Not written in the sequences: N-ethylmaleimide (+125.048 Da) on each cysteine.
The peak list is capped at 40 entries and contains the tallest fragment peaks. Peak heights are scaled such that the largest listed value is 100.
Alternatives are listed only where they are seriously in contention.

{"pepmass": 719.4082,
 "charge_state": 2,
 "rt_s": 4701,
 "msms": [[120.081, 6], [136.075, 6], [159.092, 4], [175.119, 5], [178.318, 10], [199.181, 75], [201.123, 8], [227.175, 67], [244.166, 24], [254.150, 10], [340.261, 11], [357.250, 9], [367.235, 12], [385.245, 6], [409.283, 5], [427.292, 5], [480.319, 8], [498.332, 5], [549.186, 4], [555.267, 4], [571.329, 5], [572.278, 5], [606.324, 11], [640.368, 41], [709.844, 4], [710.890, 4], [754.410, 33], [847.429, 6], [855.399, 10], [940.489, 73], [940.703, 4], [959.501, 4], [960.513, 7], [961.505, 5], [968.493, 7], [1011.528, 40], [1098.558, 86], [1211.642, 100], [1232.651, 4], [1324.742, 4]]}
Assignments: 159.092 is immonium W, 199.181 is a2, 201.123 is internal-LS, 227.175 is b2, 244.166 is y2, 340.261 is b3, 357.250 is y3, 385.245 is internal-ILSA, 409.283 is b4-H2O, 427.292 is b4, 480.319 is b5-H2O, 498.332 is b5, 606.324 is y11++, 640.368 is y6, 710.890 is precursor-NH3++, 754.410 is y7, 940.489 is y8, 1011.528 is y9, 1098.558 is y10, 1211.642 is y11
Peptide candidates: {"IILSAWNPADLPK": "99%"}
Formula: C68H108N16O18
Precursor error: -0.6 ppm
Bond coverage: 8 of 12
Observed mass: 1436.802 Da
Residues the ladder does not order: P8-D10, P12-K13

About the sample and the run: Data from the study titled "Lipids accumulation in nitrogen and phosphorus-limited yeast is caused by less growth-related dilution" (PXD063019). Species listed for the study: Yarrowia lipolytica and Rhodotorula toruloides. Recorded for this sample: strain: IFO0880; material: cells; method: label-free data-dependent acquisition, Orbitrap Fusion Lumos. Digestion of the proteins employed trypsin. Tandem mass spectra were obtained by HCD.